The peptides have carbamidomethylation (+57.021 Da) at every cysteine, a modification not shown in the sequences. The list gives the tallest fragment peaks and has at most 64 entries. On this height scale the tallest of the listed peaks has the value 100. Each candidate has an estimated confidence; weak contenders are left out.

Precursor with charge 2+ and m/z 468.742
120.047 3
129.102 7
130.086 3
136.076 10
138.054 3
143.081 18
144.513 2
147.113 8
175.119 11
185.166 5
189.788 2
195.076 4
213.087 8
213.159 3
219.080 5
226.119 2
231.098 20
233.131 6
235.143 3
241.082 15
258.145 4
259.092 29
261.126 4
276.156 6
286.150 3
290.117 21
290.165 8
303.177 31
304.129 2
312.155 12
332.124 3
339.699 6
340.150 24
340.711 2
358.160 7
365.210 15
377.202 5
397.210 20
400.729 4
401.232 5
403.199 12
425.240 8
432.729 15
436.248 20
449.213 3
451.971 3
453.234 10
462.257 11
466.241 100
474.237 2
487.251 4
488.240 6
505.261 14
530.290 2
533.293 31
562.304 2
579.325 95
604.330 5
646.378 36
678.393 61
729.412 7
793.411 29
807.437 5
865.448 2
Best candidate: EEVLYQR (0.99)
Modifications: none
Molecular formula: C41H65N11O14
Calculated mass: 935.4712 Da
Cleavages seen: 6 of 6
Protein's organism: Schizosaccharomyces pombe
Stretches of unproven order: none
Peak identities: 175.119 -> y1; 303.177 -> y2; 466.241 -> y3; 579.325 -> y4; 290.165 -> y4++; 678.393 -> y5; 339.699 -> y5++; 807.437 -> y6; 259.092 -> b2; 358.160 -> b3; 286.150 -> y2-NH3; 449.213 -> y3-NH3; 562.304 -> y4-NH3; 241.082 -> b2-H2O; 340.150 -> b3-H2O; 453.234 -> b4-H2O; 231.098 -> a2; 185.166 -> int VL-CO; 213.159 -> int VL; 136.076 -> immonium Y

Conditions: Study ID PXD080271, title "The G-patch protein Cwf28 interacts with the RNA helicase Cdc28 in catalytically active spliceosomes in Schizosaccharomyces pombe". The sample was prepared from Schizosaccharomyces pombe. The study asks which proteins associate with the essential fission yeast G-patch protein Cwf28, to place it within the spliceosome. Native Cwf28-containing complexes were isolated by tandem affinity purification from a TAP-tagged strain and identified by LC-MS/MS. Two biological replicates were each measured in technical duplicate, with no control pulldown. Tandem affinity purification of Cwf28-TAP complexes; DTT reduction, iodoacetamide alkylation, overnight trypsin digestion, C18 microtip cleanup; nanoLC C18 60-min gradient on Orbitrap Elite, DDA Top15 HCD; technical duplicates; MaxQuant iBAQ. Recorded for this sample: strain: h- cwf28-TAP::KanMX4; genotype: Cwf28 C-terminally TAP-tagged; material: tandem affinity purification eluate from cells; treatment: bait: Cwf28-TAP; medium: YE + 5S, 32 °C; extract: tandem affinity purification, tryptic digest. Enzyme: trypsin. Fragmentation was carried out by HCD, with LTQ Orbitrap Elite as the instrument.